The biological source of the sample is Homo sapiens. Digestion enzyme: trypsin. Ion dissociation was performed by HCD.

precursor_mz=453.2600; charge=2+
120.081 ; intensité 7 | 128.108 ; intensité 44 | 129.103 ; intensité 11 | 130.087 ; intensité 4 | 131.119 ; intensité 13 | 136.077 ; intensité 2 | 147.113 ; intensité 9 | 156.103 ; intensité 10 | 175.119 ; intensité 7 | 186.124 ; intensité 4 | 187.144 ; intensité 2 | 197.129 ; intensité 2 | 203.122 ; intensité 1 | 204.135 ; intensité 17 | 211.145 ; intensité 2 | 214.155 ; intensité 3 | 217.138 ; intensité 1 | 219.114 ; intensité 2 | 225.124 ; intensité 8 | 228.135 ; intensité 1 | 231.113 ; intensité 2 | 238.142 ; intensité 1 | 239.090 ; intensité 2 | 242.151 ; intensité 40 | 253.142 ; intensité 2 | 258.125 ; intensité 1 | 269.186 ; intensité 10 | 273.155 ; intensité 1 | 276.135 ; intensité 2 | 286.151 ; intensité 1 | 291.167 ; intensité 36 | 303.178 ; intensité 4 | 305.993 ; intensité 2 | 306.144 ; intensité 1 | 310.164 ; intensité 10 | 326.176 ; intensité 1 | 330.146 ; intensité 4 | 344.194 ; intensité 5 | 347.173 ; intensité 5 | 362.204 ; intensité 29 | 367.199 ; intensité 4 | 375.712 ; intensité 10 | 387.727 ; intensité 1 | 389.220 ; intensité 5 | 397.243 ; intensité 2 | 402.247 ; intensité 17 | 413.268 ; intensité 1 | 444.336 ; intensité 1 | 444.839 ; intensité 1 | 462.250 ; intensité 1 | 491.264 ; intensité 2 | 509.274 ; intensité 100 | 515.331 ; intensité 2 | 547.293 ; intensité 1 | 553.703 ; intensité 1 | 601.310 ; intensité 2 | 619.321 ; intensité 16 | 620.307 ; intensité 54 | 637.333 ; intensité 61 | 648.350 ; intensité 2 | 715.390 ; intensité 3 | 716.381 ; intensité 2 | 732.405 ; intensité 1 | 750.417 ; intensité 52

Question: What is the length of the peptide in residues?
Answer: 8 residues long.

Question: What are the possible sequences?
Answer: (ac)-IIQFASGK, firm, 99%

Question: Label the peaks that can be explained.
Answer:
* 120.081 = imm(F)
* 128.108 = a1
* 129.103 = y1-H2O
* 130.087 = y1-NH3
* 147.113 = y1
* 156.103 = b1
* 186.124 = y2-H2O
* 204.135 = y2
* 214.155 = internal-IQ-CO
* 219.114 = internal-FA
* 242.151 = internal-IQ
* 269.186 = b2
* 273.155 = y3-H2O
* 276.135 = internal-QF
* 291.167 = y3
* 306.144 = internal-FAS
* 310.164 = y6-H2O^2+
* 344.194 = y4-H2O
* 347.173 = internal-QFA
* 362.204 = y4
* 367.199 = y7-NH3^2+
* 375.712 = y7^2+
* 389.220 = internal-IQF
* 397.243 = b3
* 491.264 = y5-H2O
* 509.274 = y5
* 619.321 = y6-H2O
* 620.307 = y6-NH3
* 637.333 = y6
* 732.405 = y7-H2O
* 750.417 = y7